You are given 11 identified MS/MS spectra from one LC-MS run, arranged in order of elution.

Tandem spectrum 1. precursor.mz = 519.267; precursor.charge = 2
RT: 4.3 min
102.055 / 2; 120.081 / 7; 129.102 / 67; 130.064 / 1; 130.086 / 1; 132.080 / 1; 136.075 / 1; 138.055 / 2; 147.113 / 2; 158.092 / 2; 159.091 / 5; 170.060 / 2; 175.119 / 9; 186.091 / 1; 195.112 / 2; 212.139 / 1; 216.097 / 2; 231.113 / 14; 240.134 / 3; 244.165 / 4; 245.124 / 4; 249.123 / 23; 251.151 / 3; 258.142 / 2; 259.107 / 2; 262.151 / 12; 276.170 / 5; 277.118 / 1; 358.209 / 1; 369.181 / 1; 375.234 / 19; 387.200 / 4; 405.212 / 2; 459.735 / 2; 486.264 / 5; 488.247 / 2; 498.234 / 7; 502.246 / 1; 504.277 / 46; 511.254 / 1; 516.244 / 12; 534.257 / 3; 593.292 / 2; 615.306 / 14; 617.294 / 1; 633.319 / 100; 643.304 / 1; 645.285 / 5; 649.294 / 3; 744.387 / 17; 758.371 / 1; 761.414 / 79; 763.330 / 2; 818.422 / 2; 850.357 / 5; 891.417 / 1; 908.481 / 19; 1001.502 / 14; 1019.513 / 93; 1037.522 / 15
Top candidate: EFKEEISR (secure)
Monoisotopic mass: 1036.5189 Da; Share of listed intensity explained: 63%
Assigned peaks:
633.32 → y(5)
761.41 → y(6)
504.28 → y(4)
249.12 → a(2)
908.48 → y(7)
375.23 → y(3)
744.39 → y(6)-NH3
1037.52 → precursor
615.31 → y(5)-H2O
262.15 → y(2)
516.24 → b(4)-H2O
175.12 → y(1)
120.08 → immonium F
486.26 → y(4)-H2O
276.17 → internal FK
645.29 → b(5)-H2O
245.12 → y(2)-NH3
387.20 → b(3)-H2O
534.26 → b(4)
240.13 → internal KE-H2O
405.21 → b(3)
158.09 → y(1)-NH3
102.06 → a(1)
258.14 → internal KE
259.11 → b(2)-H2O
277.12 → b(2)
358.21 → y(3)-NH3
758.37 → b(6)-H2O

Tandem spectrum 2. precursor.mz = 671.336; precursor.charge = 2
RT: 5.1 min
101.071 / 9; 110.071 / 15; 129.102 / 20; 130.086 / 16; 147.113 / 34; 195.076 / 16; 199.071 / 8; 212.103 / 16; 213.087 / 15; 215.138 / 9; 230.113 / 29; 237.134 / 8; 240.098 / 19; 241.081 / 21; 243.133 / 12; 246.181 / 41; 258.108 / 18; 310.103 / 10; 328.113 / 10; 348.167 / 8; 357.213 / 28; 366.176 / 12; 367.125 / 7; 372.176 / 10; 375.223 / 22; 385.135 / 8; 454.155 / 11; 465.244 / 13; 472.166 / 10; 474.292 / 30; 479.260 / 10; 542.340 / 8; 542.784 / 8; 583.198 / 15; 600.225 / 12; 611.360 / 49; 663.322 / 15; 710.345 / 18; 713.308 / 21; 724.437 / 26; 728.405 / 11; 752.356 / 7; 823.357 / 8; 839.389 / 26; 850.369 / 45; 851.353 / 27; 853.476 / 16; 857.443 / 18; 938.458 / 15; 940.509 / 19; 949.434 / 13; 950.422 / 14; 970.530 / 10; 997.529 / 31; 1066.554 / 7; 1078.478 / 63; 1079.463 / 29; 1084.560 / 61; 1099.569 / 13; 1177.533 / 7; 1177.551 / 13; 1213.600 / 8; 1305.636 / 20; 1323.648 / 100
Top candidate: QESGSEIHVEVK (secure)
Monoisotopic mass: 1340.6572 Da; Share of listed intensity explained: 64%
Assigned peaks:
1078.48 → b(10)-H2O
1084.56 → y(10)
850.37 → b(8)-H2O
246.18 → y(2)
147.11 → y(1)
997.53 → y(9)
474.29 → y(4)
1079.46 → b(10)-NH3
230.11 → a(2)
357.21 → y(3)-H2O
851.35 → b(8)-NH3
724.44 → y(6)
375.22 → y(3)
713.31 → b(7)-H2O
241.08 → b(2)-NH3
129.10 → y(1)-H2O
240.10 → b(2)-H2O
940.51 → y(8)
258.11 → b(2)
853.48 → y(7)
130.09 → y(1)-NH3
110.07 → immonium H
950.42 → b(9)-NH3
465.24 → internal HVEV
949.43 → b(9)-H2O
1177.55 → b(11)-H2O
600.23 → b(6)-H2O
366.18 → internal HVE
328.11 → b(3)-NH3
472.17 → b(5)-NH3
479.26 → internal EIHV
101.07 → a(1)
542.78 → y(10)++
1213.60 → y(11)
348.17 → internal HVE-H2O
385.14 → b(4)-NH3
237.13 → internal HV
1066.55 → y(10)-H2O
Probable co-eluting peptide: LEEIEADKAPAR (2+, m/z 671.36): b(2) 243.13, b(3) 372.18, y(5) 542.34, y(7) 728.41, y(8) 857.44, y(9) 970.53, y(10) 1099.57

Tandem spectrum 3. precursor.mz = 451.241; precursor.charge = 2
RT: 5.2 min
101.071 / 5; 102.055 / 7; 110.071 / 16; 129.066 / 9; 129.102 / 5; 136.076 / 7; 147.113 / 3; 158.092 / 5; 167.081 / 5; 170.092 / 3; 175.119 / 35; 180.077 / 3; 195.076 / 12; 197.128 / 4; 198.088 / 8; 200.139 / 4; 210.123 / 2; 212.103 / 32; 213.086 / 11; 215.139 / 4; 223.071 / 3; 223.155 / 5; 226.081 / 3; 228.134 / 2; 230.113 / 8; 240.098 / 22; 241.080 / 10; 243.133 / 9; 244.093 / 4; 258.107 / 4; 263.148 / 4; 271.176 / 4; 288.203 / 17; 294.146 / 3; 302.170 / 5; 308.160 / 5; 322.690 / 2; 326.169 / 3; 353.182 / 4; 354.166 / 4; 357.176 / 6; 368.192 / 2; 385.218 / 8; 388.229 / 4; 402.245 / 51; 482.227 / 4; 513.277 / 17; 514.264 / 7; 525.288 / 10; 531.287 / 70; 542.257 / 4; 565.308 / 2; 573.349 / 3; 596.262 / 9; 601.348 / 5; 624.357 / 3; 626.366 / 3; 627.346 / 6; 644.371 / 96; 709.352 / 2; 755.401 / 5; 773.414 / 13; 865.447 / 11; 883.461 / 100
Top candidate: QELENIR (secure)
Monoisotopic mass: 900.4665 Da; Share of listed intensity explained: 61%
Assigned peaks:
644.37 → y(5)
531.29 → y(4)
402.25 → y(3)
175.12 → y(1)
240.10 → b(2)-H2O
513.28 → y(4)-H2O
288.20 → y(2)
773.41 → y(6)
241.08 → b(2)-NH3
596.26 → b(5)-H2O
243.13 → internal EL
385.22 → y(3)-NH3
230.11 → a(2)
514.26 → y(4)-NH3
102.06 → immonium E
357.18 → internal LEN
627.35 → y(5)-NH3
158.09 → y(1)-NH3
101.07 → a(1)
755.40 → y(6)-H2O
258.11 → b(2)
215.14 → internal EL-CO
354.17 → b(3)-NH3
271.18 → y(2)-NH3
482.23 → b(4)-H2O
353.18 → b(3)-H2O
244.09 → internal EN
200.14 → internal NI-CO
626.37 → y(5)-H2O
226.08 → internal EN-H2O
709.35 → b(6)-H2O
228.13 → internal NI
322.69 → y(5)++

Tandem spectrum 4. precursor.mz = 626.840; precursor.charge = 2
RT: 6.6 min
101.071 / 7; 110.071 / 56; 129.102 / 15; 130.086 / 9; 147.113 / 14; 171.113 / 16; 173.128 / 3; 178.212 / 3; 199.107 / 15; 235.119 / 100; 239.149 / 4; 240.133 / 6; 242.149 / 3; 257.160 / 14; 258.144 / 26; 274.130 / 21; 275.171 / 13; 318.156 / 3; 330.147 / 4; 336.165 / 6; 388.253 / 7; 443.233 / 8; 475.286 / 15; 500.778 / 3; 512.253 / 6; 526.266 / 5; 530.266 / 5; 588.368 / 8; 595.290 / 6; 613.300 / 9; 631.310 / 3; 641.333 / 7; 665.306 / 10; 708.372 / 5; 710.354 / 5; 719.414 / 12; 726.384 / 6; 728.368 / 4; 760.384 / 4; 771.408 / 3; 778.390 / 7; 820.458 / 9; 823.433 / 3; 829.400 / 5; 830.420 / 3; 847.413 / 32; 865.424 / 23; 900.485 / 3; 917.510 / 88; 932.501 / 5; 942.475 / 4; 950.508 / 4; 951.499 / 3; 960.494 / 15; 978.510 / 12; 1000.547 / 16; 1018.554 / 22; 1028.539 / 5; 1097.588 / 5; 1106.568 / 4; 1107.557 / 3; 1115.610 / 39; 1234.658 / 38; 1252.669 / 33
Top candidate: HPTPTMLSIQK (secure)
Monoisotopic mass: 1251.6645 Da; Share of listed intensity explained: 82%
Assigned peaks:
235.12 → b(2)
917.51 → y(8)
110.07 → immonium H
1115.61 → y(10)
1252.67 → precursor
847.41 → b(8)-H2O
258.14 → y(2)-NH3
865.42 → b(8)
1018.55 → y(9)
1000.55 → y(9)-H2O
171.11 → internal PT-CO
960.49 → b(9)-H2O
475.29 → y(4)
129.10 → y(1)-H2O
199.11 → internal PT
147.11 → y(1)
257.16 → y(2)-H2O
275.17 → y(2)
978.51 → b(9)
719.41 → y(6)
665.31 → b(6)
130.09 → y(1)-NH3
820.46 → y(7)
443.23 → internal PTML
588.37 → y(5)
641.33 → internal PTPTML
778.39 → b(7)
101.07 → immonium Q
388.25 → y(3)
336.17 → b(3)
530.27 → internal PTMLS
1097.59 → y(10)-H2O
330.15 → internal PTM
760.38 → b(7)-H2O
950.51 → a(9)
1106.57 → b(10)
900.49 → y(8)-NH3
242.15 → internal IQ
318.16 → b(3)-H2O
500.78 → y(9)-H2O++

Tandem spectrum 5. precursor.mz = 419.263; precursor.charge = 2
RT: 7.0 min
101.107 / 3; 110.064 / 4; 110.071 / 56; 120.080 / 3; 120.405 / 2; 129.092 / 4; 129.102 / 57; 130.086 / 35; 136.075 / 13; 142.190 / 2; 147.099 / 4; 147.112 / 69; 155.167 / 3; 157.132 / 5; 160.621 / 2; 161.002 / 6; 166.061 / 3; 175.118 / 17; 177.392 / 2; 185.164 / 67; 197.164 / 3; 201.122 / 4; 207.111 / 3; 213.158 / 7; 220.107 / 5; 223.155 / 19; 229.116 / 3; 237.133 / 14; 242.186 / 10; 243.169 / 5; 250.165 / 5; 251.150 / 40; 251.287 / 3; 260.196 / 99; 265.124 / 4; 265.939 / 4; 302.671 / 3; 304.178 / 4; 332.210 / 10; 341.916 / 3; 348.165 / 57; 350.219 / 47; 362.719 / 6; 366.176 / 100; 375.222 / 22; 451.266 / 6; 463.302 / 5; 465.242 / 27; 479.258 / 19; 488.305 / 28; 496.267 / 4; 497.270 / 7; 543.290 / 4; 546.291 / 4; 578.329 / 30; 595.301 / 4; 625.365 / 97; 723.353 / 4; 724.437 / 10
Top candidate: IVHLDLK (probable) or LVHLDLK (outside chance)
Monoisotopic mass: 836.5120 Da; Share of listed intensity explained: 82%
Assigned peaks (best match):
366.18 → internal HLD
260.20 → y(2)
625.37 → y(5)
147.11 → y(1)
185.16 → a(2)
129.10 → y(1)-H2O
110.07 → immonium H
350.22 → b(3)
251.15 → internal HL
130.09 → y(1)-NH3
578.33 → b(5)
488.31 → y(4)
465.24 → internal VHLD
375.22 → y(3)
223.16 → internal HL-CO
479.26 → internal HLDL
237.13 → internal VH
332.21 → b(3)-H2O
242.19 → y(2)-H2O
724.44 → y(6)
213.16 → b(2)
362.72 → y(6)++
243.17 → y(2)-NH3
463.30 → b(4)
304.18 → y(5)-H2O++
201.12 → internal LD-CO
101.11 → immonium K
229.12 → internal LD

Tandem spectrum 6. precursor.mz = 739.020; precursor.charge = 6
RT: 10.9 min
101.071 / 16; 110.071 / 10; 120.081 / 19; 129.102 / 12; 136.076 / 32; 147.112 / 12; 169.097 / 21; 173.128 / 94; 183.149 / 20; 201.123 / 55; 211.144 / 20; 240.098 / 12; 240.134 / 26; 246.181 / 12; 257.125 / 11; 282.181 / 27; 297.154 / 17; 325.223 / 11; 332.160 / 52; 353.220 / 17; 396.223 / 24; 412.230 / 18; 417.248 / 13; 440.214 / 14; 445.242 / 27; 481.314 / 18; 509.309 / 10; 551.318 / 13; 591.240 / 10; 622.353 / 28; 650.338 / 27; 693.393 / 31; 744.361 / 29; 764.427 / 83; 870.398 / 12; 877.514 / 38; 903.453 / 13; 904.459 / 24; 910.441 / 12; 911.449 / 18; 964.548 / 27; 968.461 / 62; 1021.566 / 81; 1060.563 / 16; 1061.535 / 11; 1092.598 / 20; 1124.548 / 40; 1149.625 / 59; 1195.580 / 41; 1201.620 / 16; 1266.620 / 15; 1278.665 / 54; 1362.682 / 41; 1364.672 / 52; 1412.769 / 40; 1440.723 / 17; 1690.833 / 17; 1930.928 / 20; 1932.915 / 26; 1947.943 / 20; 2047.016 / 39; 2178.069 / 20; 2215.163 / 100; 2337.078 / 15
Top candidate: SPFIPSDYQQQQSLALNSSC(cam)MVQEHLHLEQQQQHHQK (probable)
Monoisotopic mass: 4428.0764 Da; Share of listed intensity explained: 22%
Assigned peaks:
332.16 → b(3)
2047.02 → y(16)
136.08 → immonium Y
744.36 → b(7)
445.24 → b(4)
1930.93 → y(15)-NH3
2178.07 → y(17)
1947.94 → y(15)
120.08 → immonium F
412.23 → y(3)
1440.72 → y(11)
1690.83 → b(15)
101.07 → immonium Q
417.25 → a(4)
910.44 → y(14)++
147.11 → y(1)
129.10 → y(1)-H2O
1061.54 → y(8)
110.07 → immonium H

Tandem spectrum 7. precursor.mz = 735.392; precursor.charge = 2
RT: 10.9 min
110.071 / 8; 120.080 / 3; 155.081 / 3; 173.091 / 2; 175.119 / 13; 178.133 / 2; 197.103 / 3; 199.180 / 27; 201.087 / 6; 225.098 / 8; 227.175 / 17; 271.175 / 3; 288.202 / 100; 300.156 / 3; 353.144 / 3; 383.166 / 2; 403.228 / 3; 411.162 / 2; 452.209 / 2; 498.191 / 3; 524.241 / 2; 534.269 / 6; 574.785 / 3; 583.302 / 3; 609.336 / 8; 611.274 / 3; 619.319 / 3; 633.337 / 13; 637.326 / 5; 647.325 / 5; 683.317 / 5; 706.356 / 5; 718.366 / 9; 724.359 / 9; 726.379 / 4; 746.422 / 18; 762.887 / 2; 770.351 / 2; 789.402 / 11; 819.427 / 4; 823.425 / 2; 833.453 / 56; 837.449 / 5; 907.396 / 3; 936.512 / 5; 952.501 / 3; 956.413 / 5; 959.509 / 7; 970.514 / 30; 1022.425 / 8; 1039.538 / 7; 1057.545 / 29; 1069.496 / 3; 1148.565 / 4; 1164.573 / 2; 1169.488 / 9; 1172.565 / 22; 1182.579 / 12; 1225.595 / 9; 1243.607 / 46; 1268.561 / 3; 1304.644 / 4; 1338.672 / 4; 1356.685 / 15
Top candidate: LLADSHSLVMDLR (secure)
Monoisotopic mass: 1468.7708 Da; Share of listed intensity explained: 81%
Assigned peaks:
288.20 → y(2)
833.45 → y(7)
1243.61 → y(11)
970.51 → y(8)
1057.55 → y(9)
199.18 → a(2)
1172.57 → y(10)
746.42 → y(6)
227.18 → b(2)
1356.69 → y(12)
633.34 → y(5)
175.12 → y(1)
1182.58 → b(11)
1225.60 → y(11)-H2O
724.36 → b(7)
609.34 → a(6)
225.10 → internal SH
110.07 → immonium H
1039.54 → y(9)-H2O
534.27 → y(4)
637.33 → b(6)
837.45 → b(8)
936.51 → b(9)
706.36 → b(7)-H2O
819.43 → b(8)-H2O
726.38 → precursor-H2O++
1338.67 → y(12)-H2O
952.50 → y(8)-H2O
271.18 → y(2)-NH3
403.23 → y(3)
619.32 → b(6)-H2O
300.16 → internal LAD
197.10 → internal SH-CO
411.16 → internal ADSH
1164.57 → b(11)-H2O

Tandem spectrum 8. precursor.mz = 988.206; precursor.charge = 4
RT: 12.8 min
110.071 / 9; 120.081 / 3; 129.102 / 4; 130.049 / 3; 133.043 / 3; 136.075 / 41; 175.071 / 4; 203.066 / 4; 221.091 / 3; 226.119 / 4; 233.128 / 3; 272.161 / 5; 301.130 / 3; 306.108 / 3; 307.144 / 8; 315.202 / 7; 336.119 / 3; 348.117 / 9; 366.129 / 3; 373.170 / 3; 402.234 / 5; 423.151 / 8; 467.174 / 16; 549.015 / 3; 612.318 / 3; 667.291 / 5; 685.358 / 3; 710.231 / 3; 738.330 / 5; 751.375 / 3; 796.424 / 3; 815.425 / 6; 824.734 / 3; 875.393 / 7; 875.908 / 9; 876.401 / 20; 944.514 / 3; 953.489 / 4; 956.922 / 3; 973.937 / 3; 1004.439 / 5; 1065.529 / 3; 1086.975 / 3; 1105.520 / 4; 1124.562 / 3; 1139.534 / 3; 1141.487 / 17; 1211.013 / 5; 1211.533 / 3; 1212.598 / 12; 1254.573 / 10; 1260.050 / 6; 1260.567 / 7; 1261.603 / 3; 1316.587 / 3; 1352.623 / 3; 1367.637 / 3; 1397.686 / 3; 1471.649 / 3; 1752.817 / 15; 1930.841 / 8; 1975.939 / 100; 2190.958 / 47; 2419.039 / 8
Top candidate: DSYGLTPLYHTAIVGGDPYC(cam)C(cam)ELLLHEHATVC(cam)C(cam)K (probable)
Monoisotopic mass: 3948.7943 Da; Share of listed intensity explained: 39%
Assigned peaks:
136.08 → immonium Y
876.40 → y(14)-H2O++
1141.49 → y(9)
467.17 → y(3)
1254.57 → y(10)
110.07 → immonium H
348.12 → b(3)-H2O
307.14 → y(2)
2419.04 → y(20)
423.15 → b(4)
875.39 → y(7)
738.33 → y(6)
667.29 → y(5)
272.16 → internal GLT
1004.44 → y(8)
203.07 → b(2)
129.10 → y(1)-H2O
175.07 → a(2)
710.23 → internal PYC(cam)C(cam)E
133.04 → immonium C(cam)
1086.98 → y(17)-NH3++
612.32 → internal PLYHT
366.13 → b(3)
956.92 → y(15)-NH3++

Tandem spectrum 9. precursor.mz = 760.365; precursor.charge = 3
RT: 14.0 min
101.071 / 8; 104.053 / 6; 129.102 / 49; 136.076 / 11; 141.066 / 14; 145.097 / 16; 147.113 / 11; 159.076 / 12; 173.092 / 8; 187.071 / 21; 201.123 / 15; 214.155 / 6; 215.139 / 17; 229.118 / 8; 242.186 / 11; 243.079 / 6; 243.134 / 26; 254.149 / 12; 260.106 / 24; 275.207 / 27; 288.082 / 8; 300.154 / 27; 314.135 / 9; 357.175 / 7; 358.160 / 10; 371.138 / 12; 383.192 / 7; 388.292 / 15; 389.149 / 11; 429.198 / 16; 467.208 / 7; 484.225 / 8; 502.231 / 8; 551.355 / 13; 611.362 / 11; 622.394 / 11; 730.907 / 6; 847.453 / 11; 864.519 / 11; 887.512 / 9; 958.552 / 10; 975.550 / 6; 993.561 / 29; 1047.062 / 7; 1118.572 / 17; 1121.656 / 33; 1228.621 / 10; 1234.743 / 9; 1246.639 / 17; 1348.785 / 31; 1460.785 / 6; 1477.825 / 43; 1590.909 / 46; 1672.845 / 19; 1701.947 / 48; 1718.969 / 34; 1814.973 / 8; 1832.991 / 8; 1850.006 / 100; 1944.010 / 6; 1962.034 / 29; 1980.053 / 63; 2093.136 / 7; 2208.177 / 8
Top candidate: TADGDFPDTIQC(cam)AYIHLVSR (probable)
Monoisotopic mass: 2278.0688 Da; Share of listed intensity explained: 13%
Assigned peaks:
1672.85 → y(14)
1118.57 → y(9)
1246.64 → y(10)
145.10 → a(2)
136.08 → immonium Y
611.36 → y(5)
1228.62 → y(10)-H2O
958.55 → y(8)
887.51 → y(7)
173.09 → b(2)
101.07 → immonium Q
1460.79 → y(12)

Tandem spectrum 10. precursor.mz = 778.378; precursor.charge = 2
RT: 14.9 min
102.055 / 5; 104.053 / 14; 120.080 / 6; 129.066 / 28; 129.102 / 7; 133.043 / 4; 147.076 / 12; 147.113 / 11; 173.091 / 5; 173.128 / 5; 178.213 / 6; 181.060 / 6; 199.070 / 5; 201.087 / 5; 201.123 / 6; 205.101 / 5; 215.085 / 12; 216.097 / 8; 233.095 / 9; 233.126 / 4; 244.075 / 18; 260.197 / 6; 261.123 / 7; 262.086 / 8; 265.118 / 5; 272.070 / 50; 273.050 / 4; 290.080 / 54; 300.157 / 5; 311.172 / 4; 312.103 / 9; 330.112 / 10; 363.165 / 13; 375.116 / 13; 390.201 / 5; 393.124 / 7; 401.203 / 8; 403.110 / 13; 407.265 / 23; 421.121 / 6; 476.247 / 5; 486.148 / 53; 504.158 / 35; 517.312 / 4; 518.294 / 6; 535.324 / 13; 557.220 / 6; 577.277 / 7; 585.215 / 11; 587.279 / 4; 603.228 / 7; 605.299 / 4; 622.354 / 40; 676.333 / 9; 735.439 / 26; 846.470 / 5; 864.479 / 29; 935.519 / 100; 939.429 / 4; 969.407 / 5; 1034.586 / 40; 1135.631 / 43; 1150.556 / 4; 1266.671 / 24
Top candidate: EC(cam)MTVAEISQFLK (secure)
Monoisotopic mass: 1554.7422 Da; Share of listed intensity explained: 74%
Assigned peaks:
935.52 → y(8)
290.08 → b(2)
272.07 → b(2)-H2O
1135.63 → y(10)
622.35 → y(5)
1034.59 → y(9)
504.16 → b(4)-H2O
864.48 → y(7)
735.44 → y(6)
1266.67 → y(11)
407.27 → y(3)
104.05 → immonium M
403.11 → b(3)-H2O
535.32 → y(4)
363.17 → internal SQF
215.09 → internal MT-H2O
147.11 → y(1)
233.10 → internal MT
262.09 → a(2)
216.10 → internal SQ
401.20 → internal TVAE
129.10 → y(1)-H2O
603.23 → b(5)-H2O
393.12 → a(3)
120.08 → immonium F
421.12 → b(3)
201.12 → internal TV
518.29 → y(4)-NH3
260.20 → y(2)
476.25 → internal ISQF
173.13 → internal TV-CO
205.10 → internal MT-CO
201.09 → internal AE
300.16 → internal VAE
173.09 → internal AE-CO
102.06 → a(1)
846.47 → y(7)-H2O
517.31 → y(4)-H2O
133.04 → immonium C(cam)

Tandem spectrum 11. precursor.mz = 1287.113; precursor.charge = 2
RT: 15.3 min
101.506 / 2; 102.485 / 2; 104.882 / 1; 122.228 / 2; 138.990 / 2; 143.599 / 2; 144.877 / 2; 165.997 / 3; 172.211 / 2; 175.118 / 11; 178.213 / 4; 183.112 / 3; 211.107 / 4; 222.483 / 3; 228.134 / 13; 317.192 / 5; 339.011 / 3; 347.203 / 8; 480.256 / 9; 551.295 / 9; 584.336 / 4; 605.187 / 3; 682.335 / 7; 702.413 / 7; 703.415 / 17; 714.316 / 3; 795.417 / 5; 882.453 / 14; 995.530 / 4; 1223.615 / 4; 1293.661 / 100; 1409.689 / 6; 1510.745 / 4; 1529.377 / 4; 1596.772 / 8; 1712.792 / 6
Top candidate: LNFSGETLDSTDPSNLSLMAYAAR (probable)
Monoisotopic mass: 2572.2115 Da; Share of listed intensity explained: 69%
Assigned peaks:
1293.66 → y(12)
882.45 → y(8)
228.13 → b(2)
175.12 → y(1)
480.26 → y(4)
551.30 → y(5)
347.20 → a(3)
1596.77 → y(15)
682.34 → y(6)
317.19 → y(3)
795.42 → y(7)
995.53 → y(9)
211.11 → b(2)-NH3

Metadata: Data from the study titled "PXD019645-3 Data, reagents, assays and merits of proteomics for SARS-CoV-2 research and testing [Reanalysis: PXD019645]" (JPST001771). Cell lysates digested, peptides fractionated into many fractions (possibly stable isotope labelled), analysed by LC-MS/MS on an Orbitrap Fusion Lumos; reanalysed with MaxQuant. Recorded for this sample: material: cells. Protease for the digest: trypsin. The instrument in this experiment was Orbitrap Fusion Lumos.